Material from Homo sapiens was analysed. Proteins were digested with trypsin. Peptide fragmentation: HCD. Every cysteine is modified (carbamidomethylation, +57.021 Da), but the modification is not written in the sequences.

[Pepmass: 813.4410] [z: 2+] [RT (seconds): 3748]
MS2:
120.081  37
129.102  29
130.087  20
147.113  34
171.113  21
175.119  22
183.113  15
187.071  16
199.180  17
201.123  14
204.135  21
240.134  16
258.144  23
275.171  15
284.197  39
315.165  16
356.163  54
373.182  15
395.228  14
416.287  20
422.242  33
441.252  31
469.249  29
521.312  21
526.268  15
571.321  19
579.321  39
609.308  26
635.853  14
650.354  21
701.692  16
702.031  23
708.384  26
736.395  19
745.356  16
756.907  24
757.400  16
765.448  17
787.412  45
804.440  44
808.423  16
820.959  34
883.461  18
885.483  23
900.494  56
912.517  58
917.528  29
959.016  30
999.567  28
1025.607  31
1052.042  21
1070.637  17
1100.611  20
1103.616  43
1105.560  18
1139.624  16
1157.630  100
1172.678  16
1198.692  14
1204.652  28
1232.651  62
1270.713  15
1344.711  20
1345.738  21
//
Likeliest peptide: [Gln->pyro-Glu]-QMLIGTVLHEVFQK, 0.99
Mods: cyclisation to pyroglutamate on the N-terminus; Formula: C75H120N18O20S; Theoretical neutral mass: 1624.8647 Da; Precursor error: +1.7 ppm
Peak identities: 147.11 y1 +K, 275.17 y2 +Q, 422.24 y3 +F, 521.31 y4 +V, 650.35 y5 +E, 787.41 y6 +H, 900.49 y7 +L, 999.57 y8 +V, 1100.61 y9 +T, 1157.63 y10 +G, 579.32 y10++, 1270.71 y11 +I, 635.85 y11++, 356.16 b3 +[Gln->pyro-Glu]-QML, 469.25 b4 +I, 526.27 b5 +G, 1105.56 b10, 1204.65 b11 +V, 129.10 y1-H2O, 130.09 y1-NH3, 258.14 y2-NH3, 883.46 y7-NH3, 1139.62 y10-H2O, 609.31 b6-H2O, 708.38 b7-H2O, 441.25 a4, 804.44 prec-H2O++, 171.11 internal IG, 183.11 internal TV-H2O, 201.12 internal TV, 284.20 internal LIG, 120.08 imm(F)